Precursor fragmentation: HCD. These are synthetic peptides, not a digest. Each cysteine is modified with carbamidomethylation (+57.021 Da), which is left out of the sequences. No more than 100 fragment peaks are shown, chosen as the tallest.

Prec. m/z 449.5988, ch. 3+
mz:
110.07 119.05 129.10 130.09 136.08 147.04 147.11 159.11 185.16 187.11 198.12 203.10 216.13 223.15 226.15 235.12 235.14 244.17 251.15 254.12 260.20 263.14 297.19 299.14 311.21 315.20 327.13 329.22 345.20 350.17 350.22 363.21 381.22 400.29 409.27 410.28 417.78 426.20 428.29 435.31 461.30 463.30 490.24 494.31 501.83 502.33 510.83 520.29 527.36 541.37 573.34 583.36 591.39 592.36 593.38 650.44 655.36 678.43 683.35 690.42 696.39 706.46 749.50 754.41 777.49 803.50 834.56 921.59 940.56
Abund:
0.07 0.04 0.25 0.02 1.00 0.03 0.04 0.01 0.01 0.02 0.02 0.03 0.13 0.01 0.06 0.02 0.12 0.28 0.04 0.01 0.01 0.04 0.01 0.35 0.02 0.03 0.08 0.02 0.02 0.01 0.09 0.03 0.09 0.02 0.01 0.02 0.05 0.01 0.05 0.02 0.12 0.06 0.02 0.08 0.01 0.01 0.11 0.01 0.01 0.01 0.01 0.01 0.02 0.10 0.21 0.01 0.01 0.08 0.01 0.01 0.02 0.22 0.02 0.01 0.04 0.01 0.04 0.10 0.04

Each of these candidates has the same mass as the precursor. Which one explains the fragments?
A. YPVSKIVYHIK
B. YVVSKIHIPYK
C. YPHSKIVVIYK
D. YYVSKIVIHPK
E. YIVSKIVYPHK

Candidate D: YYVSKIVIHPK. b and y ions that find a matching peak: 4 for A, 5 for B, 3 for C, 16 for D and 4 for E.

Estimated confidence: very strong
Fragment annotation:
immonium Y 136.08
a2 299.14
y2 244.17
y1-H2O 129.10
y6 706.46
y5 593.38
int. SK 216.13
int. YV-CO 235.14
y8++ 461.30
y9++ 510.83
y10++ 592.36
y8 921.59
y3 381.22
int. VIH 350.22
y4 494.31
b2 327.13
immonium H 110.07
y2-H2O 226.15
int. IVIH 463.30
y7++ 417.78
int. VSKI 428.29
y1 147.11
int. IH 251.15
y7 834.56
int. YV 263.14
y3-H2O 363.21
int. VSK 315.20
int. SK-H2O 198.12
int. SKI 329.22
int. HP 235.12
int. VS 187.11
int. SKI-H2O 311.21
y1-NH3 130.09
y7-NH3++ 409.27
b6 754.41
int. VS-CO 159.11
int. YVS 350.17
y5++ 297.19
y10-H2O++ 583.36
y9-H2O++ 501.83
b3 426.20
int. IH-CO 223.15